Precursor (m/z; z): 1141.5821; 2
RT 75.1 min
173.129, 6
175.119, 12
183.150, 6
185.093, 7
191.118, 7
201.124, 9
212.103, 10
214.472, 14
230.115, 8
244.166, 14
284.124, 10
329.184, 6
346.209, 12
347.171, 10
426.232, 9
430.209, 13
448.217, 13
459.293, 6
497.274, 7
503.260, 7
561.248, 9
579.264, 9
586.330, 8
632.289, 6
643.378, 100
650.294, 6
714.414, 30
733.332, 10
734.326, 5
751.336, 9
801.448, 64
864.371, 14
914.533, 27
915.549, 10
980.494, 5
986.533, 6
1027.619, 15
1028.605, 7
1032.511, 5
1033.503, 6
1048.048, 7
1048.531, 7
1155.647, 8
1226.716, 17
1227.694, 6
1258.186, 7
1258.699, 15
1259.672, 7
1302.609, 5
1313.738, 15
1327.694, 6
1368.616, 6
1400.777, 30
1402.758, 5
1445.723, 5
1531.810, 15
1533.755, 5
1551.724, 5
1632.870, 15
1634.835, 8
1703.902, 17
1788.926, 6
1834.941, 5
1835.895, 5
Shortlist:
1. AFQTMATMSSAQLISAPSLQAK [near certain]
Calculated monoisotopic mass: 2281.1446 Da
Precursor error: +2.2 ppm
Explained intensity: 72%
Bond coverage: 16 of 21
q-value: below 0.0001
Source protein: Transcriptional enhancer factor TEF-4 (Tead2, P48301)
Species: Mus musculus
Measured neutral mass: 2281.150 Da
Identified fragments: 185.09 internal-PS, 191.12 a2, 201.12 y2-NH3, 212.10 internal-QT-H2O, 230.12 internal-QT, 329.18 y3-NH3, 346.21 y3, 347.17 b3, 426.23 internal-PSLQ, 430.21 b4-H2O, 448.22 b4, 459.29 y4, 497.27 internal-PSLQA, 561.25 b5-H2O, 579.26 b5, 632.29 b6-H2O, 643.38 y6, 650.29 b6, 714.41 y7, 733.33 b7-H2O, 734.33 b7-NH3, 751.34 b7, 801.45 y8, 864.37 b8-H2O, 914.53 y9, 1027.62 y10, 1032.51 y20^2, 1226.72 y12, 1313.74 y13, 1368.62 b13, 1400.78 y14, 1531.81 y15, 1551.72 b15-NH3, 1632.87 y16, 1703.90 y17, 1834.94 y18

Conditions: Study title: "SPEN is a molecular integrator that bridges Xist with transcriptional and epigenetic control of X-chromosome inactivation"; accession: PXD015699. Taxonomy: Mus musculus. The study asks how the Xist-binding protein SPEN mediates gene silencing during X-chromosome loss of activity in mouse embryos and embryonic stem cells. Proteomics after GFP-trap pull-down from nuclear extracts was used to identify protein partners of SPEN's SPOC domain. Sample details: material: nuclear extract; extract: GFP-trap immunoprecipitate. The protease here was trypsin. Fragmentation: HCD; instrument: Q Exactive HF-X.